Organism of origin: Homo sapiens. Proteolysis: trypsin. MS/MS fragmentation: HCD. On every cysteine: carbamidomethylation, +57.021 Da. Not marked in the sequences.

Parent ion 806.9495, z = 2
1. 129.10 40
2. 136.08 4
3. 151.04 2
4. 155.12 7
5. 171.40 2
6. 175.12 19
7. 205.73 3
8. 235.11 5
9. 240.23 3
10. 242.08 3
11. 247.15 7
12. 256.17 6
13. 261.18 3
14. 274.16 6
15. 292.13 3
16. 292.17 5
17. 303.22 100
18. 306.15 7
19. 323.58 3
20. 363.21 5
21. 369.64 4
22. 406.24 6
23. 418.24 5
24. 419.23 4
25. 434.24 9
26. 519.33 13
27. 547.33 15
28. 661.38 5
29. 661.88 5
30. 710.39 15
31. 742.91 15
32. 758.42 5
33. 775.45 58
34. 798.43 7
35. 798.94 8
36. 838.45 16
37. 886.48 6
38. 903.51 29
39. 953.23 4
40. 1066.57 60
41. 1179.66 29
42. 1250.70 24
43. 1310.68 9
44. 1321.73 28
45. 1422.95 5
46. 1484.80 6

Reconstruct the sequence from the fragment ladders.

Precursor at m/z 806.9495 and 2+, hence neutral mass 1611.884 Da.

The y ions, taken from the C-terminus, build up from water plus a proton (19.018):
y1 175.12: +156.10 = R
y2 303.22: +128.10 = K
y3 418.24: +115.02 = D
y? 775.45: +357.21 = unidentified residues
y? 903.51: +128.06 = Q
y? 1066.57: +163.06 = Y
y? 1179.66: +113.09 = L/I
y? 1250.70: +71.04 = A
y? 1321.73: +71.03 = A
y? 1484.80: +163.07 = Y
MH+ exceeds the last y ion by 128.09, corresponding to K

b series, read from the N-terminus, starting from a proton (1.007):
b2 292.17: +291.16 = a gap that fits K + Y (order open)
b3 363.21: +71.04 = A
b4 434.24: +71.03 = A
b5 547.33: +113.09 = L/I
b6 710.39: +163.06 = Y
b7 838.45: +128.06 = Q
b? 1310.68: +472.23 = unidentified residues
From the last b ion up to MH+ less water: 284.20 = a gap that fits K + R (order open)

The steps fix KYAALYQ[gap 357.21]DKR, where a mass stands for residues that they leave open. Mass does not tell L from I, so L stands for either.

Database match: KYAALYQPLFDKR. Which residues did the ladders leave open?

- PLF: calculated 357.205, observed 357.21
The peptide's calculated mass is 1611.877 Da.

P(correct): 99%
Annotation:
- y1, 175.12
- y2, 303.22
- y3, 418.24
- y6, 775.45
- y7, 903.51
- y8, 1066.57
- y9, 1179.66
- y10, 1250.70
- y11, 1321.73
- y11^2, 661.38
- y12, 1484.80
- y12^2, 742.91
- b2, 292.17
- b3, 363.21
- b4, 434.24
- b5, 547.33
- b6, 710.39
- b7, 838.45
- b11, 1310.68
- y6-NH3, 758.42
- y7-NH3, 886.48
- b2-H2O, 274.16
- a5, 519.33
- parent-NH3^2, 798.43
- int(YA), 235.11
- int(AAL), 256.17
- int(YQ), 292.13
- int(YAA), 306.15
- int(YAAL), 419.23
- immonium Y, 136.08
- y11^2 iso1, 661.88